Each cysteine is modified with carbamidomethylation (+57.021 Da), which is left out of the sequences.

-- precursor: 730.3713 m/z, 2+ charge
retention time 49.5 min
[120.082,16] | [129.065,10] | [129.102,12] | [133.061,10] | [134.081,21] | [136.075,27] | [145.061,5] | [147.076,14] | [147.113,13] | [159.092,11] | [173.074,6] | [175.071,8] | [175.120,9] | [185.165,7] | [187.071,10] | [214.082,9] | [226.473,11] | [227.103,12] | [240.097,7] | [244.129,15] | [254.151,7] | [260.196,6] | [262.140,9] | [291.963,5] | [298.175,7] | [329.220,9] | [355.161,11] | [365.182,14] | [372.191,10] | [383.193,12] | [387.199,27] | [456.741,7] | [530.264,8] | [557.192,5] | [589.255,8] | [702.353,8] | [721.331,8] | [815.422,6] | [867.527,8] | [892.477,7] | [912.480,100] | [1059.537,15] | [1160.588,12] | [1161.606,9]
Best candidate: EGLTFPLLSDPDR [99%]
Modifications: none
Formula: C65H102N16O22
Monoisotopic mass: 1458.7355 Da
Precursor error: -5.1 ppm
Backbone bonds with an ion: 9 of 12
Observed mass: 1458.728 Da
Order taken from the database: E1-G2, S9-D10, P11-D12
Peak annotations: 120.082 -> immonium F, 175.120 -> y1, 187.071 -> b2, 383.193 -> b4-18, 387.199 -> y3, 456.741 -> y8^2+, 530.264 -> b5-18, 589.255 -> y5, 702.353 -> y6, 815.422 -> y7, 912.480 -> y8, 1059.537 -> y9, 1160.588 -> y10

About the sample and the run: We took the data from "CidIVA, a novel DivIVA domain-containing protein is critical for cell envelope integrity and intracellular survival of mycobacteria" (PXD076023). The proteins had been digested by trypsin. Note that the data were acquired on orbitrap with HCD fragmentation.